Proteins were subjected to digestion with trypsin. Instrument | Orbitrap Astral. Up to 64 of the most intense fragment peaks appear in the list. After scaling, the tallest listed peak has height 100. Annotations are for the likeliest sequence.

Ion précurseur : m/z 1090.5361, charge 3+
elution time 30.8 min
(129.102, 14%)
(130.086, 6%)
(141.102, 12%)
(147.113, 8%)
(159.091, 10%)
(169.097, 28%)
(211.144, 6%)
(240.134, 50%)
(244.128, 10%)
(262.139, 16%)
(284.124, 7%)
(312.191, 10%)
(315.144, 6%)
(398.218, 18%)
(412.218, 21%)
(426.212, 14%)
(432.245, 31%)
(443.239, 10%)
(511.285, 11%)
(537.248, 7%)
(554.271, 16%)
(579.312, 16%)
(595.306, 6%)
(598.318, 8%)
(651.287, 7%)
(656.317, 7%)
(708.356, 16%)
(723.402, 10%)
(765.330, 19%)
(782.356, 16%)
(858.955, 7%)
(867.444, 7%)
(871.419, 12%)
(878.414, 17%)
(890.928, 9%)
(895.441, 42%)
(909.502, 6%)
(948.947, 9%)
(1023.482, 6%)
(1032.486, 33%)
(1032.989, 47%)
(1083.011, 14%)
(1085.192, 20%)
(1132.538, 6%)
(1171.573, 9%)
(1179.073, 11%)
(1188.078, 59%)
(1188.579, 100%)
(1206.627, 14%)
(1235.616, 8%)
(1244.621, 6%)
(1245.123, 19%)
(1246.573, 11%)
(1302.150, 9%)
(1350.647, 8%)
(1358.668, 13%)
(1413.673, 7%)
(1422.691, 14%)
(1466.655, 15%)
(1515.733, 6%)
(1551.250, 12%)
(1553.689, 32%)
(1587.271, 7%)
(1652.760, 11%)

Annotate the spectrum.
y1 +K at 147.11, y2 +D at 262.14, y4 +GL at 432.25, y5 +F at 579.31, y6 +E at 708.36, y7 +Y at 871.42, y9 +NF at 1132.54, y10 +N at 1246.57, y12 +GY at 1466.66, y13 +S at 1553.69, y14 +V at 1652.76, y15 2+ +K at 890.93, y18 2+ +PAD at 1032.49, y19 2+ +T at 1083.01, y21 2+ +PL at 1188.08, y22 2+ +L at 1244.62, y24 2+ +NN at 1358.67, y25 2+ +Q at 1422.69, y26 2+ +W at 1515.73, y27 2+ +A at 1551.25, b2 +PA at 169.10, b3 +A at 240.13, b4 +W at 426.21, b5 +Q at 554.27, b7 +NN at 782.36, b8 +L at 895.44, b11 +PLT at 1206.63, b16 2+ at 858.96, y1-H2O at 129.10, y1-NH3 at 130.09, y2-H2O at 244.13, y18-H2O 2+ at 1023.48, y21-H2O 2+ at 1179.07, y22-H2O 2+ at 1235.62, b5-NH3 at 537.25, b6-NH3 at 651.29, b7-NH3 at 765.33, b8-NH3 at 878.41, a2 at 141.10, a4 at 398.22, a8 at 867.44, int. LP at 211.14, int. PAD at 284.12, int. PLT at 312.19, int. WQ at 315.14, int. PADK at 412.22, int. PADKV at 511.29, int. PLTPAD at 595.31, int. PADKVS at 598.32, W immonium at 159.09, y18 2+ 13C at 1032.99, y21 2+ 13C at 1188.58

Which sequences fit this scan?
PAAWQNNLPLTPADKVSGYNNFYEFGLDK, 0.99

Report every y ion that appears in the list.
y1, y2, y4, y5, y6, y7, y9, y10, y12, y13, y14, y15, y18, y19, y21, y22, y24, y25, y26 and y27.